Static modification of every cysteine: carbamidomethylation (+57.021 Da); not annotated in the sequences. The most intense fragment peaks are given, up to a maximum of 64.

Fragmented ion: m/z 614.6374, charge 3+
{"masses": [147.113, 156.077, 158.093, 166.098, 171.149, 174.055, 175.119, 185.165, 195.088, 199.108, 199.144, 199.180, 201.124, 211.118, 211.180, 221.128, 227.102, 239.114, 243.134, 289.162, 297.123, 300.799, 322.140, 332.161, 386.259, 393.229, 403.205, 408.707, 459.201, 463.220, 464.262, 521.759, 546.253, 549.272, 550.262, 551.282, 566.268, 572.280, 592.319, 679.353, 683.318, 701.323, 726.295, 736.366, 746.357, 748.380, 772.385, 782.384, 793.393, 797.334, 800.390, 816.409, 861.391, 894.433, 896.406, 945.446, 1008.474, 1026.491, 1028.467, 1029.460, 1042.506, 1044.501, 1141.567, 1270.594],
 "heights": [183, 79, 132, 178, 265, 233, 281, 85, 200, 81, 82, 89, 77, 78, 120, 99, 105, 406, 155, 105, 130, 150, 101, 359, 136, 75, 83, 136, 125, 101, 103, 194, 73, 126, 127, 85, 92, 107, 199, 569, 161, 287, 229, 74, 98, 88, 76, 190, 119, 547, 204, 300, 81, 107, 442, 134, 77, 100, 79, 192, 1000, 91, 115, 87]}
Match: HTGYLEVPEHSQAAFR [confident, 99%]
Chemical formula: C82H120N24O25; Mass error: +2.6 ppm; Cleavages seen: 12 of 15; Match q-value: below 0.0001; Source protein: tRNA methyltransferase 10 homolog C (Trmt10c, Q5U2R4); Position in protein: 376-391; Residues the ladder does not order: H1-T2, G3-Y4, A14-F15
Explained peaks: [(175.12, "y1 +R"), (393.23, "y3 +AF"), (464.26, "y4 +A"), (592.32, "y5 +Q"), (679.35, "y6 +S"), (816.41, "y7 +H"), (408.71, "y7^2"), (945.45, "y8 +E"), (1042.51, "y9 +P"), (521.76, "y9^2"), (1141.57, "y10 +V"), (1270.59, "y11 +E"), (239.11, "b2 +HT"), (459.20, "b4 +GY"), (572.28, "b5 +L"), (701.32, "b6 +E"), (800.39, "b7 +V"), (1026.49, "b9 +PE"), (158.09, "y1-NH3"), (793.39, "y14-H2O^2"), (683.32, "b6-H2O"), (782.38, "b7-H2O"), (1008.47, "b9-H2O"), (211.12, "a2"), (199.11, "int. PE-CO"), (227.10, "int. PE"), (243.13, "int. LE"), (322.14, "int. TGY"), (463.22, "int. GYLE")]

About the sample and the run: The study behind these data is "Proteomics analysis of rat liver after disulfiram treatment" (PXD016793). Source species: Rattus norvegicus. The sample: strain: Sprague-Dawley; material: liver; treatment: disulfiram; dose: 100 mg/kg body weight; medium: standard diet; time: 12 weeks. The peptides result from digestion with trypsin. Instrument used: Q Exactive. Fragmentation used: HCD.